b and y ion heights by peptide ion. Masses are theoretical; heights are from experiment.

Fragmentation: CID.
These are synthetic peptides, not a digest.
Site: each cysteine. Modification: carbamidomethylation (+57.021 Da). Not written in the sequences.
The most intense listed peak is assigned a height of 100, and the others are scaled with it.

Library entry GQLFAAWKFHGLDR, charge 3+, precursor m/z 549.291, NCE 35
175.119:4% [y1]
186.087:8% [b2]
290.146:2% [y2]
299.171:9% [b3]
372.693:2% [y6^2]
403.230:2% [y3]
436.741:5% [y7^2]
446.240:3% [b4]
460.251:10% [y4]
517.277:3% [b5]
525.282:11% [b9^2]
529.780:20% [y8^2]
565.299:22% [y9^2]
588.314:7% [b6]
593.811:2% [b10^2]
597.310:4% [y5]
600.817:27% [y10^2]
622.322:2% [b11^2]
674.352:46% [y11^2]
678.864:2% [b12^2]
730.893:100% [y12^2]
736.378:5% [b13^2]
744.379:6% [y6]
774.393:1% [b7]
794.923:1% [y13^2]
872.474:2% [y7]

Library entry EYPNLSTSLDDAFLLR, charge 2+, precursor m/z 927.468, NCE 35
401.287:3% [y3]
548.355:4% [y4]
617.293:4% [b5]
619.393:3% [y5]
704.325:2% [b6]
734.420:4% [y6]
781.415:100% [y14^2]
805.373:1% [b7]
849.446:9% [y7]
862.946:1% [y15^2]
892.405:2% [b8]
962.531:6% [y8]
1005.489:1% [b9]
1049.563:12% [y9]
1120.516:1% [b10]
1150.610:11% [y10]
1237.642:22% [y11]
1306.580:1% [b12]
1350.726:3% [y12]
1453.648:1% [b13]
1561.822:2% [y14]

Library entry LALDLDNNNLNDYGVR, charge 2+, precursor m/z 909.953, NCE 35
298.213:5% [b3]
331.209:23% [y3]
413.239:21% [b4]
494.272:48% [y4]
526.324:8% [b5]
532.760:3% [y9^2]
589.781:3% [y10^2]
609.299:48% [y5]
641.350:26% [b6]
647.295:6% [y11^2]
703.837:21% [y12^2]
723.342:100% [y6]
755.393:31% [b7]
761.350:24% [y13^2]
817.892:58% [y14^2]
836.426:60% [y7]
853.411:47% [y15^2]
869.436:55% [b8]
950.469:45% [y8]
983.479:16% [b9]
1064.512:56% [y9]
1096.563:23% [b10]
1178.555:68% [y10]
1210.606:15% [b11]
1293.582:55% [y11]
1325.633:27% [b12]
1406.666:18% [y12]
1488.697:15% [b13]
1521.693:10% [y13]
1545.718:3% [b14]
1644.786:6% [b15]